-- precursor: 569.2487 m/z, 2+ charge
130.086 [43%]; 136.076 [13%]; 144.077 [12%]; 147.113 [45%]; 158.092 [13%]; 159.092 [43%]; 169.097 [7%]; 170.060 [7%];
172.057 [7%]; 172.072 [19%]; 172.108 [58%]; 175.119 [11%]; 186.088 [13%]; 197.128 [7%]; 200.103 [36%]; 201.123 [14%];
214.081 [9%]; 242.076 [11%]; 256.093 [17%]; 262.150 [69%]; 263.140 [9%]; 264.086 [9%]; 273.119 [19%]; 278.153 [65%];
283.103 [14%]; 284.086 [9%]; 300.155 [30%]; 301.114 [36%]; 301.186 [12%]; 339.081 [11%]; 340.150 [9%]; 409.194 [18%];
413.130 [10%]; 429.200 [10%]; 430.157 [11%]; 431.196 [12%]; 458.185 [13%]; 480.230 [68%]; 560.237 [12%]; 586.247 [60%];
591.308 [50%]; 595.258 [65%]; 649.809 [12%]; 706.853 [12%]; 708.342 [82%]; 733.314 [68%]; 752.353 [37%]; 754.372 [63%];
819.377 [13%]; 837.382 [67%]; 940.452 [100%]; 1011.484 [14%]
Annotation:
147.113 y1 +K
278.153 y2 +M
409.194 y3 +M
480.230 y4 +A
595.258 y5 +D
708.342 y6 +L
837.382 y7 +E
172.072 b1 +(cam)-N
301.114 b2 +E
430.157 b3 +E
130.086 y1-NH3
819.377 y7-H2O
283.103 b2-H2O
284.086 b2-NH3
413.130 b3-NH3
144.077 a1
273.119 a2
300.155 int LDA
429.200 int ELDA
431.196 int LDAM
Proposed peptide: (cam)-NEELDAMMK [80%]; else NE(cam)ELDAMMK [5%]; else something else [15%]
Too few site-determining ions to place the modification firmly.
Precursor neutral mass: 1136.483 Da

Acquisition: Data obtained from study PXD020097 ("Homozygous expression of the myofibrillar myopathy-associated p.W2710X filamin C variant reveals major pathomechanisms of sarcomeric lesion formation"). The biological source of the sample is Mus musculus. Laser microdissection of type I and II soleus fiber sarcoplasm; formic acid lysis, reduction/alkylation, tryptic digestion; ~200 ng peptides on UltiMate 3000 nano LC coupled to Q Exactive, label-free DDA; Mascot search, spectral counting. Sample conditions: material: soleus muscle fiber sarcoplasm, laser-microdissected; extract: tryptic digest. The proteins had been digested by trypsin. Data acquired on Q Exactive.